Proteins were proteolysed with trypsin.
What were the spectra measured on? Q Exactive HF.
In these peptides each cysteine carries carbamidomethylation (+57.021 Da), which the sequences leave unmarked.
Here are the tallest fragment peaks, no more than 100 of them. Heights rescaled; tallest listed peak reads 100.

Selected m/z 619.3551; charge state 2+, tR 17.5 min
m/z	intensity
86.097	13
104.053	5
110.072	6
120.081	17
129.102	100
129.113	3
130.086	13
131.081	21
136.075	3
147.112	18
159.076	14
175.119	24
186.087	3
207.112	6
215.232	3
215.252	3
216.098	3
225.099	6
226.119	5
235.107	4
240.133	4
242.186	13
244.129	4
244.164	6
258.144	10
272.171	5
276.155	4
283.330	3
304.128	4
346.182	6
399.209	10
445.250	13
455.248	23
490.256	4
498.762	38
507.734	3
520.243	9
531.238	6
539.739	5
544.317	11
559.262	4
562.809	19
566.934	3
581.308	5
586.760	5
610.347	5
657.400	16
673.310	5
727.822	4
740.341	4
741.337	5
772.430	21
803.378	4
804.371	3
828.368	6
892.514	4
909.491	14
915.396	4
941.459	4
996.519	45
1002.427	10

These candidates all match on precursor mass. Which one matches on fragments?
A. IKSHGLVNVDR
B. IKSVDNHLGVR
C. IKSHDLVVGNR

Select C (IKSHDLVVGNR).

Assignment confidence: near certain, 99%
Peak labels: 86.097 [imm. L/I]; 110.072 [imm. H]; 129.113 [imm. R]; 175.119 [y1]; 225.099 [SH internal]; 242.186 [b2]; 346.182 [y3]; 445.250 [y4]; 455.248 [y8++]; 490.256 [y9-NH3++]; 498.762 [y9++]; 544.317 [y5]; 562.809 [y10++]; 581.308 [b5]; 610.347 [parent-H2O++]; 657.400 [y6]; 772.430 [y7]; 892.514 [b8]; 909.491 [y8]; 996.519 [y9]